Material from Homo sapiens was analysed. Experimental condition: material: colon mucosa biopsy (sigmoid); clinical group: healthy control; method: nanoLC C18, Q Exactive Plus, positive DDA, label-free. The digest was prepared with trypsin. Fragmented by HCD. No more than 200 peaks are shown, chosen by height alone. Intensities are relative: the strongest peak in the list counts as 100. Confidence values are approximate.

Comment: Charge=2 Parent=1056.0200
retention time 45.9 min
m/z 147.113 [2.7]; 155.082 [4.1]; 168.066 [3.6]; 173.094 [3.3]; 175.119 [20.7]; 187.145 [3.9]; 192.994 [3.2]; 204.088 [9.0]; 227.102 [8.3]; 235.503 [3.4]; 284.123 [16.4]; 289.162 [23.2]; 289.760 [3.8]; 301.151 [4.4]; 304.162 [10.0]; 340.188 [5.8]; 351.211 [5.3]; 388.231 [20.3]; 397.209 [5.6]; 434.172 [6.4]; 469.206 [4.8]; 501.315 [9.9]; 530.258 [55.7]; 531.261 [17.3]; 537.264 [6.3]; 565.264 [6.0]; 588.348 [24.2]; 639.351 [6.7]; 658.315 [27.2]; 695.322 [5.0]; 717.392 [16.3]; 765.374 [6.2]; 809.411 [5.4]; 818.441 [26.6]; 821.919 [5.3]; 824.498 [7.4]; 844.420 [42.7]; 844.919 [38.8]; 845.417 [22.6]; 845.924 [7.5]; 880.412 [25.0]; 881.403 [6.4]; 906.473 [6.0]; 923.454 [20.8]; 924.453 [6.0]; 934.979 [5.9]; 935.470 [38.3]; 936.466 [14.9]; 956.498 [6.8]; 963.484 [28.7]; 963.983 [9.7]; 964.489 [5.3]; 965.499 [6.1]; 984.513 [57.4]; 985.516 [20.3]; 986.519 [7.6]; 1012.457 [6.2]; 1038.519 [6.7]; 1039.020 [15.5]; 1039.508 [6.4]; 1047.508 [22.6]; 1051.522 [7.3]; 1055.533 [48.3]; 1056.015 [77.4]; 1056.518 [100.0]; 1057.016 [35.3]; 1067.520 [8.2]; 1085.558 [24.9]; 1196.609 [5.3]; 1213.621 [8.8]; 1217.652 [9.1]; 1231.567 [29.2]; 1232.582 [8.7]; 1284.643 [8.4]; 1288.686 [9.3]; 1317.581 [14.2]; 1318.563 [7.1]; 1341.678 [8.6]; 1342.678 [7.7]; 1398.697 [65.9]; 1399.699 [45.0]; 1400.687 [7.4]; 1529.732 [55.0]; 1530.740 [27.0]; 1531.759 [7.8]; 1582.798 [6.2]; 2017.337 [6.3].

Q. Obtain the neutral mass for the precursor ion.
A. The calculation (m/z − 1.00728) × 2 returns 2110.025 Da.

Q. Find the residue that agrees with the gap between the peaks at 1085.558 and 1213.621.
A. Spacing 128.063 -> glutamine (Q), residue mass 128.059.

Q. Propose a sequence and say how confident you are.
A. {"GQGPELMGGAQTPTKQPEER": 0.99}

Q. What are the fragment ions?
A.
155.082 → internal GP
175.119 → y1
227.102 → internal PE
284.123 → internal GPE
301.151 → internal AQT
304.162 → y2
340.188 → internal PEL
397.209 → internal GPEL
469.206 → b5
530.258 → y4
531.261 → y4 13C
565.264 → b6-NH3
658.315 → y5
695.322 → b7-H2O
765.374 → y14 2+
821.919 → y15 2+
963.484 → y18 2+
963.983 → y18 2+ 13C
964.489 → y18 2+ 13C2
984.513 → y8
985.516 → y8 13C
986.519 → y8 13C2
1047.508 → prec-NH3 2+
1056.015 → prec 2+
1056.518 → prec 2+ 13C
1057.016 → prec 2+ 13C2
1085.558 → y9
1213.621 → y10
1284.643 → y11
1341.678 → y12
1342.678 → y12 13C
1398.697 → y13
1399.699 → y13 13C
1529.732 → y14
1530.740 → y14 13C

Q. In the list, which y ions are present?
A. y1, y2, y4, y5, y8, y9, y10, y11, y12, y13, y14, y15 and y18.

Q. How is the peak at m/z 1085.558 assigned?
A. m/z 1085.558 is assigned as y9, that is, the last 9 residues (TPTKQPEER), charge 1+.

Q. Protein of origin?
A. Apolipoprotein B receptor (APOBR, Q0VD83), residues 561 to 580.

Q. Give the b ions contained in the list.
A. b5.